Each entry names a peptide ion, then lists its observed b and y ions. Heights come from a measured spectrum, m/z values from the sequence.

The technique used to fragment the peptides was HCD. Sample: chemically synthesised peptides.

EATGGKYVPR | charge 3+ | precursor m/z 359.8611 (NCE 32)
(136.5895 0.030) (y2 2+)
(175.1190 0.470) (y1)
(186.1237 0.280) (y3 2+)
(201.0870 0.010) (b2)
(272.1717 0.970) (y2)
(331.7029 0.070) (y5 2+)
(371.2401 0.360) (y3)
(388.7243 0.270) (y7 2+)
(439.2481 0.150) (y8 2+)
(474.7667 0.020) (y9 2+)
(534.3035 1.000) (y4)
(662.3984 0.050) (y5)
(719.4199 0.070) (y6)
(776.4413 0.080) (y7)

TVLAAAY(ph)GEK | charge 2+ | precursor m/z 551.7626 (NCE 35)
(147.1128 0.080) (y1)
(201.1234 1.000) (b2)
(276.1554 0.030) (y2)
(314.2074 0.190) (b3)
(333.1768 0.270) (y3)
(359.6440 0.020) (y6 2+)
(385.2445 0.030) (b4)
(576.2065 0.400) (y4)
(647.2437 0.450) (y5)
(718.2808 0.810) (y6)
(789.3179 0.760) (y7)
(902.4019 0.680) (y8)
(1001.4703 0.010) (y9)

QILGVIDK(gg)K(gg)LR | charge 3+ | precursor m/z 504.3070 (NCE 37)
(175.1190 0.380) (y1)
(242.1499 0.080) (b2)
(288.2030 0.430) (y2)
(355.2340 0.020) (b3)
(386.7430 0.110) (y4 2+)
(412.2554 0.020) (b4)
(444.2565 0.140) (y5 2+)
(500.7986 0.200) (y6 2+)
(530.3409 0.600) (y3)
(550.3328 0.080) (y7 2+)
(578.8435 0.080) (y8 2+)
(739.4349 0.020) (b7)
(772.4788 0.450) (y4)
(887.5057 1.000) (y5)
(1000.5898 0.410) (y6)
(1099.6582 0.040) (y7)
(1156.6797 0.110) (y8)

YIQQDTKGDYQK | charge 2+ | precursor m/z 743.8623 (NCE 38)
(147.1128 0.580) (y1)
(275.1714 0.220) (y2)
(277.1547 0.570) (b2)
(405.2133 0.260) (b3)
(438.2347 0.550) (y3)
(553.2617 0.150) (y4)
(610.2831 1.000) (y5)
(648.2988 0.050) (b5)
(738.3781 0.420) (y6)
(839.4258 0.540) (y7)
(954.4527 0.550) (y8)
(1049.4899 0.140) (b9)
(1082.5112 0.270) (y9)
(1210.5698 0.140) (y10)

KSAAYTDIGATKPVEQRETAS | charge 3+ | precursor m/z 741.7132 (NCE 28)
(106.0499 0.020) (y1)
(177.0870 0.020) (y2)
(216.1343 0.050) (b2)
(287.1714 0.030) (b3)
(358.2085 0.050) (b4)
(454.2296 0.030) (b9 2+)
(489.7482 0.020) (b10 2+)
(508.7540 0.280) (y9 2+)
(521.2719 0.060) (b5)
(540.2720 0.050) (b11 2+)
(572.8015 0.120) (y10 2+)
(604.3195 0.030) (b12 2+)
(622.3195 0.020) (b6)
(623.3253 0.040) (y11 2+)
(652.8459 0.040) (b13 2+)
(658.8439 0.020) (y12 2+)
(687.3546 0.070) (y13 2+)
(691.3369 0.110) (y6)
(737.3464 0.160) (b7)
(743.8966 0.250) (y14 2+)
(766.9014 0.040) (b15 2+)
(801.4101 0.040) (y15 2+)
(820.3795 0.100) (y7)
(850.4305 0.080) (b8)
(851.9340 0.110) (y16 2+)
(907.4520 0.080) (b9)
(919.4479 0.070) (y8)
(933.4656 0.180) (y17 2+)
(968.9842 0.170) (y18 2+)
(978.4891 0.200) (b10)
(1004.5027 0.190) (y19 2+)
(1016.5007 1.000) (y9)
(1048.0188 0.390) (y20 2+)
(1079.5367 0.270) (b11)
(1144.5957 0.050) (y10)
(1207.6317 0.060) (b12)
(1245.6433 0.030) (y11)
(1373.7019 0.030) (y13)

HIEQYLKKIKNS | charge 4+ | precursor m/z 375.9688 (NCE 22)
(106.0499 0.290) (y1)
(220.0928 0.070) (y2)
(231.1396 0.120) (y4 2+)
(251.1503 0.480) (b2)
(277.5201 0.070) (y7 3+)
(331.8746 0.150) (y8 3+)
(348.1878 0.200) (y3)
(359.2345 0.290) (y6 2+)
(374.5608 0.060) (y9 3+)
(380.1928 0.440) (b3)
(415.7766 0.930) (y7 2+)
(427.9274 0.140) (b10 3+)
(455.2697 0.210) (y11 3+)
(461.2718 0.150) (y4)
(465.9417 0.810) (b11 3+)
(497.3082 1.000) (y8 2+)
(508.2514 0.570) (b4)
(520.7980 0.210) (b8 2+)
(561.3375 0.120) (y9 2+)
(589.3668 0.210) (y5)
(625.8588 0.080) (y10 2+)
(671.3148 0.170) (b5)
(717.4617 0.080) (y6)
(784.3988 0.060) (b6)

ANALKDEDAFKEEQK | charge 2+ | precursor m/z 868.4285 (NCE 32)
(186.0873 0.342) (b2)
(257.1244 1.000) (b3)
(275.1714 0.127) (y2)
(370.2085 0.076) (b4)
(404.2140 0.063) (y3)
(533.2566 0.177) (y4)
(613.3304 0.089) (b6)
(661.3515 0.127) (y5)
(683.8279 0.127) (y11 2+)
(740.3699 0.089) (y12 2+)
(742.3730 0.038) (b7)
(775.8885 0.063) (y13 2+)
(795.3757 0.051) (b14 2+)
(808.4199 0.101) (y6)
(857.4000 0.089) (b8)
(879.4570 0.152) (y7)
(928.4371 0.051) (b9)
(994.4840 0.076) (y8)
(1075.5055 0.076) (b10)
(1123.5266 0.152) (y9)
(1238.5536 0.304) (y10)
(1366.6486 0.228) (y11)
(1461.6857 0.063) (b13)
(1479.7325 0.063) (y12)

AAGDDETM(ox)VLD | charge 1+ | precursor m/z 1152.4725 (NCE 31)
(315.1299 0.218) (b4)
(346.1973 0.138) (y3)
(430.1569 0.356) (b5)
(493.2327 0.172) (y4)
(559.1995 0.356) (b6)
(660.2471 0.575) (b7)
(807.2825 1.000) (b8)
(906.3510 0.736) (b9)
(1019.4350 0.184) (b10)

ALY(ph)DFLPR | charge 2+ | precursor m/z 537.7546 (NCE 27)
(175.1190 0.030) (y1)
(185.1284 0.220) (b2)
(272.1717 0.390) (y2)
(385.2558 0.130) (y3)
(428.1581 0.120) (b3)
(502.2361 0.400) (y7 2+)
(532.3242 0.150) (y4)
(543.1851 0.100) (b4)
(647.3511 0.230) (y5)
(690.2535 0.090) (b5)
(803.3375 0.040) (b6)
(890.3808 1.000) (y6)
(900.3903 0.010) (b7)
(1003.4648 0.030) (y7)

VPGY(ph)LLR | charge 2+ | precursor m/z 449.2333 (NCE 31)
(175.1190 0.030) (y1)
(197.1284 0.010) (b2)
(399.6991 1.000) (y6 2+)
(401.2871 0.010) (y3)
(644.3167 0.030) (y4)
(701.3382 0.250) (y5)
(798.3910 0.140) (y6)